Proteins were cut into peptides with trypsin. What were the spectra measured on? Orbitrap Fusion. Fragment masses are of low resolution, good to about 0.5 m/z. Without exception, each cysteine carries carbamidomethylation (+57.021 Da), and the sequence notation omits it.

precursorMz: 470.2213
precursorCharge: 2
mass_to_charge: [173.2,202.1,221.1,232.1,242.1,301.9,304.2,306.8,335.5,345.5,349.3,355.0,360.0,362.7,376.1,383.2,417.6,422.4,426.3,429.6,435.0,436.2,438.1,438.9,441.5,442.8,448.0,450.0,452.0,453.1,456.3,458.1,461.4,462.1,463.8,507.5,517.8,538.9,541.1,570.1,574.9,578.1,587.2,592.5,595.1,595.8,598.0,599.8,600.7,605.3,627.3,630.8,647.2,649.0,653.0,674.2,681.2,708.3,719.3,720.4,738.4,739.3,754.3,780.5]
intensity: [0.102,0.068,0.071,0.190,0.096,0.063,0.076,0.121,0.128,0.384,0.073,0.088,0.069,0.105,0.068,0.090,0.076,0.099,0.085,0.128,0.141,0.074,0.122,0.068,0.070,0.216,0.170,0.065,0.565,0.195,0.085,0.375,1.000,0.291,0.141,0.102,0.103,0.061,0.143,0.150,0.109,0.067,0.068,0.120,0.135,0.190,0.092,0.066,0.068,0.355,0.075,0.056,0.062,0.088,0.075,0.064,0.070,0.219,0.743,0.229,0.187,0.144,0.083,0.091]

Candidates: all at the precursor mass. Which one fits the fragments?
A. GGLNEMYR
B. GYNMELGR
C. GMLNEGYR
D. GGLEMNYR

Candidate B. The matched b and y ions number 2 for A, 10 for B, 3 for C and 2 for D.

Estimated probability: 0.98
Interpreted peaks:
232.1: y2
605.3: y5
719.3: y6
221.1: b2
595.1: b5
708.3: b6
578.1: b5-NH3
438.1: a4
461.4: p-H2O^2
720.4: y6 iso1